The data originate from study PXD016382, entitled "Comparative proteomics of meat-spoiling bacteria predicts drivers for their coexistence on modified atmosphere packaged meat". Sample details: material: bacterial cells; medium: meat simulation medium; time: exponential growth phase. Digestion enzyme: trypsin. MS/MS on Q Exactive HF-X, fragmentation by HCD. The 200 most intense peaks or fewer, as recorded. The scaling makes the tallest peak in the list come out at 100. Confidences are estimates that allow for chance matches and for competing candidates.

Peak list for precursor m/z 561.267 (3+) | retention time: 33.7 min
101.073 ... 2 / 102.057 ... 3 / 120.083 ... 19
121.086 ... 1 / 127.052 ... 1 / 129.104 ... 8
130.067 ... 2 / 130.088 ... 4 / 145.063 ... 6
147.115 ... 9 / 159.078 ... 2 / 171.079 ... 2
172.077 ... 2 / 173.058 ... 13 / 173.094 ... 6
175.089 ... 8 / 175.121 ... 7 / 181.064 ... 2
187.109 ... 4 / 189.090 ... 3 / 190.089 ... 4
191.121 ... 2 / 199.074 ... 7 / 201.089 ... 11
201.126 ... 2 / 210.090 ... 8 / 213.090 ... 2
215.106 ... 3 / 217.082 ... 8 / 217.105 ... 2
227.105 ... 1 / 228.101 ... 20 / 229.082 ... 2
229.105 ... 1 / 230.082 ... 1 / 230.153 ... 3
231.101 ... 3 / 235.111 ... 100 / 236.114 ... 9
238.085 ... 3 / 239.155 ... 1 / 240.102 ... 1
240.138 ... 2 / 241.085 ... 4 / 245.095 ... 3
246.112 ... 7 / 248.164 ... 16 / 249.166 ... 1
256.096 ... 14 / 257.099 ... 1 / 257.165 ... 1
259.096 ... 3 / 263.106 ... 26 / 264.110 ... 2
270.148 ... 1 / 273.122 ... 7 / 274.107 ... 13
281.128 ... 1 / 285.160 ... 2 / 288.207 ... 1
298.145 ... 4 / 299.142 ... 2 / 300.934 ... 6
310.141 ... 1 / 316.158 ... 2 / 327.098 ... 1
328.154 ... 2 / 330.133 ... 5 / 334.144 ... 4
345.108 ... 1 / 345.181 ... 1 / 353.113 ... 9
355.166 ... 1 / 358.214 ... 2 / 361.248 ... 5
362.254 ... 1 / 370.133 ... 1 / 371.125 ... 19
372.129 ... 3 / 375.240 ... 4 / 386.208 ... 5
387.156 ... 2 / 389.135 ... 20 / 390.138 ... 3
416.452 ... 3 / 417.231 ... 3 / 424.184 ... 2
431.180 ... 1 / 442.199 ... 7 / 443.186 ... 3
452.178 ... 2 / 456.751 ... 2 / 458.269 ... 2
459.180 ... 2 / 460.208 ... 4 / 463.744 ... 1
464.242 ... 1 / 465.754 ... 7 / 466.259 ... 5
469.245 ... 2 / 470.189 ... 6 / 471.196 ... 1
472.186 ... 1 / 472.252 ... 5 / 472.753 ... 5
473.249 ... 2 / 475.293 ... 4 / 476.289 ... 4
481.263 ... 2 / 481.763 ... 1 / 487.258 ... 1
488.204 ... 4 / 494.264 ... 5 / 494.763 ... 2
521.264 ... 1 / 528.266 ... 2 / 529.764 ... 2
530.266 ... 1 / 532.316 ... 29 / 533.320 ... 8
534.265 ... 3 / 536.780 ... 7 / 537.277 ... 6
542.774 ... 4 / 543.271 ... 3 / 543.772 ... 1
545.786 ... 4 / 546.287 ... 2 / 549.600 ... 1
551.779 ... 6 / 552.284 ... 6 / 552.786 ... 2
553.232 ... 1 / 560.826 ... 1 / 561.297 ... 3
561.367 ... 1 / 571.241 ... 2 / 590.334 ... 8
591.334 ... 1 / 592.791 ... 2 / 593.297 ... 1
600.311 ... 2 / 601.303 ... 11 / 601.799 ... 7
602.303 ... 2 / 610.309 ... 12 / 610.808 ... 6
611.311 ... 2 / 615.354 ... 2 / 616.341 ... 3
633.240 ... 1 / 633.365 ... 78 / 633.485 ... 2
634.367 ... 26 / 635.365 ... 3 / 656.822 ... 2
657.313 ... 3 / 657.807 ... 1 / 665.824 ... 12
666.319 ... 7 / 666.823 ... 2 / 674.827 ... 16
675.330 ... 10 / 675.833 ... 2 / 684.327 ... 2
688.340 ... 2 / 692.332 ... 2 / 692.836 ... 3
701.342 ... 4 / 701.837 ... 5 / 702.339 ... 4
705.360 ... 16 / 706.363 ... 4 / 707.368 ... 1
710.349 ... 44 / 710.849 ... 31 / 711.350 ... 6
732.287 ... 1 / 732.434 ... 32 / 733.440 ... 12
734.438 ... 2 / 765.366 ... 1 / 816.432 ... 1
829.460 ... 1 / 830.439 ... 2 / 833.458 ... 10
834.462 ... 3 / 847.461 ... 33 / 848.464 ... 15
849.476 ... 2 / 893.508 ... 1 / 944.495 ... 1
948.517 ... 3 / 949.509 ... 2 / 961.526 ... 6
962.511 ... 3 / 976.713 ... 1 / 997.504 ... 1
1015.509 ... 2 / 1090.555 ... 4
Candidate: DFAEEEQKDNTSLR [99%]
Modifications: none | Chemical formula: C69H108N20O29 | Calculated mass: 1680.7591 Da | Matched intensity: 39% | Backbone bonds with an ion: 12 of 13 | Order taken from the database: D1-F2
Fragment annotation: 235.111 is a2, 710.349 is y12^2, 710.849 is y12^2 M+1, 263.106 is b2, 120.083 is immonium F, 705.360 is y6, 674.827 is y11^2, 610.309 is y10^2, 665.824 is y11-H2O^2, 601.303 is y10-H2O^2, 675.330 is y11^2 M+1, 833.458 is y7, 236.114 is a2 M+1, 590.334 is y5, 536.780 is y9-H2O^2, 175.121 is y1, 610.808 is y10^2 M+1, 711.350 is y12^2 M+2, 537.277 is y9-H2O^2 M+1, 961.526 is y8, 701.837 is y12-NH3^2, 330.133 is internal AEE, 472.753 is y8-NH3^2, 386.208 is internal EQK, 472.252 is y8-H2O^2, 476.289 is y4, 706.363 is y6 M+1, 545.786 is y9^2, 1090.555 is y9, 702.339 is y12-NH3^2 M+1, 701.342 is y12-H2O^2, 375.240 is y3, 334.144 is b3, 102.057 is immonium E, 417.231 is y7^2, 834.462 is y7 M+1, 245.095 is b2-H2O, 358.214 is y3-NH3, 481.263 is y8^2, 264.110 is b2 M+1, 459.180 is internal AEEE, 101.073 is immonium Q, 675.833 is y11^2 M+2, 611.311 is y10^2 M+2, 546.287 is y9^2 M+1, 688.340 is y6-NH3, 387.156 is internal EEQ, 288.207 is y2, 481.763 is y8^2 M+1, 707.368 is y6 M+2, 944.495 is y8-NH3, 816.432 is y7-NH3, 121.086 is immonium F M+1, 591.334 is y5 M+1
Probably co-isolated: DGTDVTGNLTK, charge 2, m/z 560.79; its peaks: 147.115 is y1, 173.058 is b2, 248.164 is y2, 274.107 is b3, 361.248 is y3, 389.135 is b4, 475.293 is y4, 488.204 is b5, 532.316 is y5, 633.365 is y6, 732.434 is y7, 847.461 is y8, 948.517 is y9